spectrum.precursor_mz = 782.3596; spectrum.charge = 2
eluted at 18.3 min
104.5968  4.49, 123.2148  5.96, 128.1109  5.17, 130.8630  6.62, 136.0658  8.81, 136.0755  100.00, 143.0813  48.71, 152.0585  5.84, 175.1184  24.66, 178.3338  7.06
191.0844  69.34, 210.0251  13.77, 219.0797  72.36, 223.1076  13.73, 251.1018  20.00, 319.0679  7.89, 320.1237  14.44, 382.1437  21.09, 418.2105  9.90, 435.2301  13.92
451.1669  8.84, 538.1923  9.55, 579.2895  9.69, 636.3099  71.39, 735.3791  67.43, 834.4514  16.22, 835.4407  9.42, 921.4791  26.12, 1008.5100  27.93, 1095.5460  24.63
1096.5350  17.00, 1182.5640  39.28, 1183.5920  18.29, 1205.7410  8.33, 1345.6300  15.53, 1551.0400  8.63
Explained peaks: y1 at 175.1184, y3 at 435.2301, y5 at 579.2895, y6 at 636.3099, y7 at 735.3791, y8 at 834.4514, y9 at 921.4791, y10 at 1008.5100, y11 at 1095.5460, y12 at 1182.5640, y13 at 1345.6300, b2 at 219.0797, b3 at 382.1437, y3-NH3 at 418.2105, b4-H2O at 451.1669, b5-H2O at 538.1923, a2 at 191.0844, int(YS-CO) at 223.1076, int(YS) at 251.1018, Y immonium at 136.0755
Sequences that fit:
1. SMYSSSSVVGGSPYR | firm, 99%
Theoretical neutral mass: 1562.7035 Da | Matched intensity: 78%

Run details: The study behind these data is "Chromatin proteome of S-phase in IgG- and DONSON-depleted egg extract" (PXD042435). Taxonomy: Xenopus laevis. Sample details: material: egg extract replicating chromatin; fraction: band 09. Proteolytic enzyme: trypsin. Instrument = Orbitrap Fusion Lumos.